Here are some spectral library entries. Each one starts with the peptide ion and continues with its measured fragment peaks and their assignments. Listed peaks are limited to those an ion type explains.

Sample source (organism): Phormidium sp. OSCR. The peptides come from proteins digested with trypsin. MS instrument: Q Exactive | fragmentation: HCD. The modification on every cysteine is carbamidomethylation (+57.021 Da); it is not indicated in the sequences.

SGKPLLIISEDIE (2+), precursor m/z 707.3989
102.055 23 imm E
130.050 25 y1-H2O
148.060 90 y1
243.133 19 y2-H2O
261.144 52 y2
273.154 14 b3
312.154 11 internal ISE-H2O
314.098 8 internal SED-H2O
324.228 34 internal PLL
330.165 9 internal ISE
332.109 85 internal SED
437.312 36 internal PLLI
445.193 62 internal ISED
455.292 10 b9²⁺
483.294 15 b5
550.397 19 internal PLLII
596.378 60 b6
709.469 100 b7
822.546 71 b8
909.580 11 b9
1153.645 94 b11
Reliability: 0.99